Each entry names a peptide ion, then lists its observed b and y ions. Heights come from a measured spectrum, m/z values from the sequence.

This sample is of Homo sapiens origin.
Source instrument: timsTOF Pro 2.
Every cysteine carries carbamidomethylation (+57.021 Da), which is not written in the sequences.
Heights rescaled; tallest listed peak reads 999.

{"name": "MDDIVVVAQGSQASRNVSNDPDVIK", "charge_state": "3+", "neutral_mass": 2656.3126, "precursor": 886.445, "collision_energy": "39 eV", "peak_mz": [574.254,673.323,475.186,1092.074,885.944,943.472,887.447,772.391,1042.540,843.924,771.897,672.349,993.006,907.953,815.413,843.428,1263.643,707.868,971.487,359.265,1206.130,362.102,1148.616,571.345,986.515,1028.508], "rel_int": [999,966,787,787,755,755,744,700,695,690,586,543,505,500,451,434,434,423,423,418,407,402,380,375,342,228], "ann": ["b5","b6","b4","y21 2+","b17 2+","y18 2+","y8","b7","y20 2+","y16 2+","y14 2+","y12 2+","y19 2+","y17 2+","y15 2+","b8","y24 2+","y13 2+","b9","y3","y23 2+","b3","y22 2+","y5","y9","b10"]}

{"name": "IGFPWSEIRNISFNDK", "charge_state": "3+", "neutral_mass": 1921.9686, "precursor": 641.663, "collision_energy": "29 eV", "peak_mz": [803.405,905.450,318.181,754.878,661.839,876.939,610.283,657.354,618.323,497.259,553.801,831.425,723.367,543.790,600.812,376.183,601.313,837.410,888.939,523.251,1106.595,262.140,817.388,688.345,415.234,1200.616,1508.749], "rel_int": [999,381,202,182,131,124,103,73,72,70,63,60,48,48,48,42,40,38,37,35,30,22,22,21,18,11,10], "ann": ["y13 2+","y15 2+","b3","y12 2+","y11 2+","y14 2+","y5","b11 2+","y10 2+","y8 2+","y9 2+","b14 2+","y6","b9 2+","b10 2+","y3","b5","y7","b15 2+","y4","y9","y2","b7","b6","b4","b10","y12"]}

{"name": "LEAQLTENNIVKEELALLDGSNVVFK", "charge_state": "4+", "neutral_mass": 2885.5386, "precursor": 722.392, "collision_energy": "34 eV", "peak_mz": [865.441,442.230,750.414,555.314,741.894,693.393,546.308,898.475,606.361,955.017,862.957,806.415,393.250,314.171,1013.490,294.181,1225.642,1166.623,656.361,1091.609,785.404,767.412,978.525,243.134,1126.574,1322.713], "rel_int": [999,542,535,365,358,355,351,341,334,320,314,293,286,262,235,232,225,211,205,201,194,191,184,153,153,31], "ann": ["y8","b4","y7","b5","b13 2+","y6","y10 2+","b16 2+","y5","b17 2+","b15 2+","b14 2+","y3","b3","b9","y2","b11","y21 2+","b6","y10","b7","y14 2+","y9","b2","b10","y24 2+"]}

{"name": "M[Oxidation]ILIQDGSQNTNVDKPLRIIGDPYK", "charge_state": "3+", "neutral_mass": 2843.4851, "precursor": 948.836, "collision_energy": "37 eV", "peak_mz": [707.906,1236.148,1058.063,374.211,615.353,1292.690,487.295,579.277,1219.639,1179.606,407.229,730.380], "rel_int": [999,939,850,738,649,619,611,604,552,537,522,515], "ann": ["y12 2+","y22 2+","y19 2+","b3","b5","y23 2+","b4","y5","b22 2+","y21 2+","y3","b6"]}

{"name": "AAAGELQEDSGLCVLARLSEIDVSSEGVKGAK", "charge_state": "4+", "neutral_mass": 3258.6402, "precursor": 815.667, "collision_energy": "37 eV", "peak_mz": [400.183,775.431,862.463,979.549,930.015,403.266,1150.065,1029.448,837.955,1076.558,481.269,688.399,388.219,703.362,1059.565,275.171,538.783,271.140,1144.618,431.735,513.267,1116.107,961.531,1188.134,770.368,1374.198,595.325,1142.532,873.473,1189.642,1405.717,972.427,1092.552,1245.647,1585.753,641.325,1302.563,559.356,502.335,659.846,1318.685,1036.010,885.395,1310.168,927.973], "rel_int": [999,722,719,615,612,598,532,529,505,498,463,456,422,415,411,398,398,394,391,384,380,377,366,328,325,311,304,287,280,280,270,256,242,239,239,221,218,194,187,187,166,149,93,35,31], "ann": ["b5","y8","y9","y19 2+","y18 2+","y4","b22 2+","b11","y16 2+","y11","y10 2+","y7","y8 2+","y14 2+","y20 2+","y3","y11 2+","b4","y22 2+","y9 2+","b6","y21 2+","y10","y23 2+","b8","y26 2+","y12 2+","b12","y17 2+","y12","y14","b10","b21 2+","y24 2+","b16","b7","b13","y6","y5","y13 2+","y13","b20 2+","b9","y25 2+","b18 2+"]}

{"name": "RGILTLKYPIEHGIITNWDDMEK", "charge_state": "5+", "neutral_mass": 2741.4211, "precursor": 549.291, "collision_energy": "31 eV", "peak_mz": [637.250,407.196,823.329,522.223,782.525,654.430,412.168,440.298,473.298,642.887,853.012,521.824,541.346,945.588,276.155,960.557,937.372], "rel_int": [999,697,693,684,684,663,520,512,495,428,424,411,411,378,365,348,344], "ann": ["y5","y3","y6","y4","b7","b6","y6 2+","b4","b8 2+","b11 2+","b15 2+","b9 2+","b5","b8","y2","b17 2+","y7"]}

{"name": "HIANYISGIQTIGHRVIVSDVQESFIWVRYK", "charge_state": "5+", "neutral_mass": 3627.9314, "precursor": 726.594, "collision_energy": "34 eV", "peak_mz": [599.294,856.431,712.378,432.758,436.230,751.425,864.509,251.150,727.893,400.208,428.719,828.923,466.277,356.692,485.261,1098.609,799.410,678.359,1216.166,614.330,565.346,549.291,878.457,937.523,599.814,969.515,1266.690,1011.577,1062.584,1159.624,506.292,984.533,1330.719,1227.652,1355.711,1131.113], "rel_int": [999,475,427,392,376,315,305,273,230,226,218,186,166,162,158,145,143,134,132,126,122,121,119,114,105,104,98,96,94,93,90,85,83,68,68,67], "ann": ["b5","b8","b6","y6 2+","b4","y5","y6","b2","y11 2+","b7 2+","b8 2+","y13 2+","y3","b6 2+","b9 2+","y8","b7","y10 2+","y20 2+","y9 2+","y4","b10 2+","y14 2+","b17 2+","b11 2+","b9","y21 2+","y7","y17 2+","y19 2+","y7 2+","y16 2+","y22 2+","y9","y10","y18 2+"]}

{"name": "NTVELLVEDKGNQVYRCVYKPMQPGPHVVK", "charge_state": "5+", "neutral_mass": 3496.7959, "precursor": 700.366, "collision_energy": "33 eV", "peak_mz": [318.695,733.436,444.209,545.297,670.377,861.494,636.383,1089.587,820.426,345.250,579.361], "rel_int": [999,682,541,536,507,409,395,249,229,219,210], "ann": ["y6 2+","y7","b4","y10 2+","b6","y8","y6","y10","y14 2+","y3","y5"]}

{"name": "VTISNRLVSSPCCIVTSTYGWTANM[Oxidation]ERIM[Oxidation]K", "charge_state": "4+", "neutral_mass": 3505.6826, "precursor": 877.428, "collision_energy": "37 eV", "peak_mz": [684.824,1225.552,910.919,737.861,843.937,442.272,1097.010,860.395,1016.995,970.568,529.304,883.536,563.333,794.403,839.411,960.453,577.830,1474.714,692.376,766.355,1024.491,1312.584,1125.539,1269.068,1098.543,1177.026,1362.118,1057.600], "rel_int": [999,924,807,769,673,646,625,577,556,550,529,523,481,465,454,443,438,438,395,395,369,326,315,310,305,262,240,182], "ann": ["y11 2+","y20 2+","y15 2+","b13 2+","b15 2+","b8 2+","y18 2+","y14 2+","y17 2+","b9","b10 2+","b8","y4","b14 2+","y6","y16 2+","b11 2+","b13","y5","y12 2+","y8","y22 2+","y9","y21 2+","b20 2+","y19 2+","y23 2+","b10"]}